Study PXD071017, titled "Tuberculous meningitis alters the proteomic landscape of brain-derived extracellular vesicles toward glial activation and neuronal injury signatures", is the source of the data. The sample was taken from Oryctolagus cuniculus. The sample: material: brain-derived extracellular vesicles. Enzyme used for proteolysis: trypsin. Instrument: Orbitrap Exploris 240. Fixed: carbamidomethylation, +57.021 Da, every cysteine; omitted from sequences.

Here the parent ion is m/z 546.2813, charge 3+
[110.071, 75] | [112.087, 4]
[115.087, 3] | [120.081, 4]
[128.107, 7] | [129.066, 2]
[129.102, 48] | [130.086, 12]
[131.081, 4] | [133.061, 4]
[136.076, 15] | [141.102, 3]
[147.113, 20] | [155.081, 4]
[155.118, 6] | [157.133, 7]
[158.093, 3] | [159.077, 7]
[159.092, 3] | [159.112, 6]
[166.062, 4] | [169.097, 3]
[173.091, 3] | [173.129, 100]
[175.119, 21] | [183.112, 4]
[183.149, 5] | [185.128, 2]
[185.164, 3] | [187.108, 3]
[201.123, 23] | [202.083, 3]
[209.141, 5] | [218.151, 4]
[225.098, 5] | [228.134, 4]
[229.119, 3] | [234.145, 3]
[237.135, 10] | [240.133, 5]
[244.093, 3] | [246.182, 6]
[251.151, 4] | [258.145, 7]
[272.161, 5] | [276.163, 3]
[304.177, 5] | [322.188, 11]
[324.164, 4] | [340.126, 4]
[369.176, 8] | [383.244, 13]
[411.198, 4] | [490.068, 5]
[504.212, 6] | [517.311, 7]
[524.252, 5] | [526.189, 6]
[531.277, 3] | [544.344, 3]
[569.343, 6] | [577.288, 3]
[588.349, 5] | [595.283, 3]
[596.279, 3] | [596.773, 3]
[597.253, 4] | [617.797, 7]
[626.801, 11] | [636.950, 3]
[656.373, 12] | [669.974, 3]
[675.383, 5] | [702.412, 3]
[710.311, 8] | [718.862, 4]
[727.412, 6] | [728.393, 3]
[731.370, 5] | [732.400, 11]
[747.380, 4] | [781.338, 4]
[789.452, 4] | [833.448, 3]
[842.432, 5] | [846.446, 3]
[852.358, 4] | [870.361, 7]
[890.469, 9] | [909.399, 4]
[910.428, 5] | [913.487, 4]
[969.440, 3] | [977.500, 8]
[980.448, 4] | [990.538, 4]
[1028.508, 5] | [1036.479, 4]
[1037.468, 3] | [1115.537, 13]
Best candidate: TVAIHSDADASSVHVK
Assignment confidence: 99%
PTMs: none; Molecular formula: C69H113N21O25; Calculated mass: 1635.8216 Da; Mass error: +0.3 ppm; Intensity explained: 60%; Backbone bonds with an ion: 13 of 15; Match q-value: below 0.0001; Organism: Oryctolagus cuniculus
Marked peaks: 173.129 (a2); 110.071 (H immonium); 129.102 (y1-H2O); 201.123 (b2); 147.113 (y1); 383.244 (y3); 1115.537 (y11); 130.086 (y1-NH3); 656.373 (y6); 626.801 (y12++); 322.188 (internal-AIH); 237.135 (internal-VH); 159.077 (internal-AS); 617.797 (y12-H2O++); 157.133 (internal-AI-CO); 569.343 (y5); 727.412 (y7); 246.182 (y2); 159.112 (internal-SV-CO); 225.098 (internal-HS); 209.141 (internal-VH-CO); 842.432 (y8); 1028.508 (y10); 272.161 (b3); 910.428 (b9); 251.151 (internal-IH); 718.862 (y14++); 183.112 (b2-H2O); 340.126 (internal-HSD); 913.487 (y9); 131.081 (internal-AS-CO); 411.198 (internal-SSVH); 187.108 (internal-SV); 169.097 (internal-SV-H2O); 185.128 (internal-AI)
Likely also present: LSGTGSAGATIR/2 at m/z 545.80, with 175.119 (y1); 258.145 (b3); 517.311 (y5); 588.349 (y6); 675.383 (y7); 732.400 (y8); 833.448 (y9); 890.469 (y10); 977.500 (y11)